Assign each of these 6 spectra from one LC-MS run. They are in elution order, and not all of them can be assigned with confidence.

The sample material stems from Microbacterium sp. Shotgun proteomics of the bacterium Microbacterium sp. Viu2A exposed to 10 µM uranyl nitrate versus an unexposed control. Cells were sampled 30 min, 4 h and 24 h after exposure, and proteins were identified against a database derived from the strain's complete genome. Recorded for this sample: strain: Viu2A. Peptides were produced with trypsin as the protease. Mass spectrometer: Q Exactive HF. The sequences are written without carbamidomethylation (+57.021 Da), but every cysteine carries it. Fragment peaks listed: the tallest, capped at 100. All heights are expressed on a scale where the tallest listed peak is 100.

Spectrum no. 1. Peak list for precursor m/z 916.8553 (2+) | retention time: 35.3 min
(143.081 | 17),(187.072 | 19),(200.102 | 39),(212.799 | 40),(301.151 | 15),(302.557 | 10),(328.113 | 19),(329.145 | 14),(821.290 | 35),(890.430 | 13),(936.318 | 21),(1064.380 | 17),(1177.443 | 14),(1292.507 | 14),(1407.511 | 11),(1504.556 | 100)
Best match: unassigned
Neutral mass: 1831.696 Da

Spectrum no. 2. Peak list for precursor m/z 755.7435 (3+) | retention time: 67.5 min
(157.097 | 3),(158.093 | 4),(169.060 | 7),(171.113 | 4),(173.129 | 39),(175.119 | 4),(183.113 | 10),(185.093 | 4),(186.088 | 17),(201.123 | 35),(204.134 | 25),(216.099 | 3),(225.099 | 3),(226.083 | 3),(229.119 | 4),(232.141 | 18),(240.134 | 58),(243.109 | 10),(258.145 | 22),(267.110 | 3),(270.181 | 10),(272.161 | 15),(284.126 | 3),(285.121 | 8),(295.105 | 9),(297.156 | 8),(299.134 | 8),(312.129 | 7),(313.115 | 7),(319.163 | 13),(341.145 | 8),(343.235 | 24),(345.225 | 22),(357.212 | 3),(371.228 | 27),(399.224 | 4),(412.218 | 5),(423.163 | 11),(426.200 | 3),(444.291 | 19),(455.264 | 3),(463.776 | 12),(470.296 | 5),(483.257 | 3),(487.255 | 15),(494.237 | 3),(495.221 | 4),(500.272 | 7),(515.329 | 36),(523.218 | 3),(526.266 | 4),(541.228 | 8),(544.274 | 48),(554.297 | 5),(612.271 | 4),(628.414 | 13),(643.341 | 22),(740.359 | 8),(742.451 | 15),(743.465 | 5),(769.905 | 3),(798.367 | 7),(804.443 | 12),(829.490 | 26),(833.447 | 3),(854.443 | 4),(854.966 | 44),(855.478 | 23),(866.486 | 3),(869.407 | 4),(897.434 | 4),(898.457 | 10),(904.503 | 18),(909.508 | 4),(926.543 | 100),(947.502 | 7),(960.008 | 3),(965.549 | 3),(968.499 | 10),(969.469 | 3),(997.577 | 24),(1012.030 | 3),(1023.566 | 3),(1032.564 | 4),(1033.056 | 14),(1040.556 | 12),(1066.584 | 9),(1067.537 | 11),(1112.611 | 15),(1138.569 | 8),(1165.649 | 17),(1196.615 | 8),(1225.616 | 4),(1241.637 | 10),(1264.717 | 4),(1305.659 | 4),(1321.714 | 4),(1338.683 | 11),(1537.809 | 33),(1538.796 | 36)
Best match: VTGLVEKPAQEDAPSNLAVIGR via the M+1 peak - good, 85%
Mods: none
Neutral mass: 2264.209 Da (M+1 peak)
Order not fixed by the main ion series: V1-T2, P8-Q10
Fragment annotation:
157.097	int PS-CO
158.093	y1-NH3
171.113	int GL
173.129	a2
175.119	y1
183.113	b2-H2O
185.093	int PS
201.123	b2
229.119	int VE
232.141	y2
240.134	b3-H2O
258.145	b3
270.181	int GLV
272.161	int TGL
284.126	int DAP
297.156	int PAQ
299.134	int PSN
343.235	a4
345.225	y3
357.212	int VEK
371.228	b4
399.224	int GLVE
412.218	int PSNL
426.200	int PAQE
444.291	y4
455.264	y9-NH3^2
463.776	y9^2
470.296	b5
483.257	int PSNLA
515.329	y5
541.228	int PAQED
628.414	y6
742.451	y7
829.490	y8
833.447	y16^2
909.508	y9-NH3
926.543	y9
947.502	y18^2
997.577	y10
1032.564	y20^2
1112.611	y11
1241.637	y12
1338.683	b13
1537.809	y15

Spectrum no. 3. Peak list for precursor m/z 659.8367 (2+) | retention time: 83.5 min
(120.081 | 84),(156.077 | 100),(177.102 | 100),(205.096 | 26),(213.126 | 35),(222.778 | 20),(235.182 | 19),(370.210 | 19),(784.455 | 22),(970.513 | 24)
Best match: GFGSGETISLTLH - good, 90%
Mods: none
Error: +1.8 ppm
Neutral mass: 1317.659 Da
Order not fixed by the main ion series: G1-F2, G3-S4, G5-E6, T7-L10, T11-L12
Fragment annotation:
120.081	immonium F
156.077	y1
177.102	a2
205.096	b2
370.210	y3
784.455	y7
970.513	y9

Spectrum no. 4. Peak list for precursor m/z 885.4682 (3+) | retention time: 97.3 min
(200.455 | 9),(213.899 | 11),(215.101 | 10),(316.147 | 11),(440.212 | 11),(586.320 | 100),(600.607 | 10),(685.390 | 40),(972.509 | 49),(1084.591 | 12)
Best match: VTDIKDDLLANNQQITWVPENVK via the M+1 peak - speculative, 30%; VTDIKDDLLANNEQITWVPENVK - speculative, 30%
Neutral mass: 2653.383 Da (M+1 peak)
Fragment annotation for the leading candidate:
316.147	b3
440.212	int VPEN
586.320	y5
685.390	y6
972.509	y8
1084.591	b10

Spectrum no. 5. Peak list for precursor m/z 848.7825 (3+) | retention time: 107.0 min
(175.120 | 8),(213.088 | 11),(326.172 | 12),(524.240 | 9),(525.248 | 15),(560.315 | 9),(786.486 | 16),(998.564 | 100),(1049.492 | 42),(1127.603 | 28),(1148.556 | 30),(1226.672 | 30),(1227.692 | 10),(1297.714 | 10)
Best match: GLHSEPDLEAVVAVEPDLIISGQR - good, 90%
Mods: none
Error: +1.0 ppm
Neutral mass: 2543.326 Da
Order not fixed by the main ion series: G1-E5, P6-A10, P16-D17, I20-Q23
Fragment annotation:
175.120	y1
213.088	int PD
326.172	int PDL
524.240	b5
525.248	b10^2
560.315	y5
786.486	y7
998.564	y9
1049.492	b10
1127.603	y10
1148.556	b11
1226.672	y11
1297.714	y12

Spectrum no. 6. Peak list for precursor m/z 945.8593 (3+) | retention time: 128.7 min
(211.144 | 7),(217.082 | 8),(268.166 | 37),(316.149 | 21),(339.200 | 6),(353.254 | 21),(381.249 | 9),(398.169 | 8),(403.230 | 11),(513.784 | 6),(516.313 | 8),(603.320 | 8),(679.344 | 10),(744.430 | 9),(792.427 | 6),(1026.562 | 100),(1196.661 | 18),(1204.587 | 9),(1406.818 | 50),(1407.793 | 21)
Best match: GIIDAFPIQEQTIPLGLPGQDIIGQAK via the M+3 peak - tentative, 60%
Neutral mass: 2834.556 Da (M+3 peak)
Fragment annotation:
211.144	int PI
268.166	int PLG
381.249	int IPLG
398.169	int PGQD
403.230	y4
513.784	y10^2
516.313	y5
744.430	y7
1026.562	y10
1196.661	y12
1406.818	y14